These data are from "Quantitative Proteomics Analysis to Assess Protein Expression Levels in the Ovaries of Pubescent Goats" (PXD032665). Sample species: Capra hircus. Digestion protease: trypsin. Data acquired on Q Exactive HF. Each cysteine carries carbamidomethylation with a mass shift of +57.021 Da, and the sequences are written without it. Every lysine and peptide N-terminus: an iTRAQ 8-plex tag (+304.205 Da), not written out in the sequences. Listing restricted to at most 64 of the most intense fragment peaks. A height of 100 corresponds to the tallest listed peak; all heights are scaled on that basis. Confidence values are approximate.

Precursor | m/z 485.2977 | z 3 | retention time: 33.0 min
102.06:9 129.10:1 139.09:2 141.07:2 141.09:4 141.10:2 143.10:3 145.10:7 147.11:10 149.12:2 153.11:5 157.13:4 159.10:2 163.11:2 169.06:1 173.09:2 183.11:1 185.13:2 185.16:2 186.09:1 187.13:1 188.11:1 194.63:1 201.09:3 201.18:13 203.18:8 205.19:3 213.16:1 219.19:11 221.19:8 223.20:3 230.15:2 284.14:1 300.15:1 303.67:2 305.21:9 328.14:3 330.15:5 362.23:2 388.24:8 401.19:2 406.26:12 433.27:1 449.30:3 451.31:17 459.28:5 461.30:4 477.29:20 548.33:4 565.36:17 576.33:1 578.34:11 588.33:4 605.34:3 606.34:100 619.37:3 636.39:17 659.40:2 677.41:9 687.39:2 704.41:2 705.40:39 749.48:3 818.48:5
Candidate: TAEVLANK
Posterior probability: 0.99
Mods: only the fixed ones
Elemental formula: C50[13C]14H112N16[15N]2O19
Calculated mass: 1452.8762 Da
Error: -3.4 ppm
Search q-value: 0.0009
Residues whose order the peaks leave open: none
Peak assignments:
* 102.06 = immonium E
* 157.13 = int. LA-CO
* 173.09 = int. AE-CO
* 185.13 = int. LA
* 185.16 = int. VL-CO
* 186.09 = int. AN
* 201.09 = int. AE
* 213.16 = int. VL
* 300.15 = int. AEV
* 305.21 = tag ion
* 406.26 = b(1)
* 449.30 = a(2)
* 451.31 = y(1)
* 459.28 = b(2)-H2O
* 477.29 = b(2)
* 548.33 = y(2)-NH3
* 565.36 = y(2)
* 578.34 = a(3)
* 588.33 = b(3)-H2O
* 606.34 = b(3)
* 619.37 = y(3)-NH3
* 636.39 = y(3)
* 677.41 = a(4)
* 687.39 = b(4)-H2O
* 705.40 = b(4)
* 749.48 = y(4)
* 818.48 = b(5)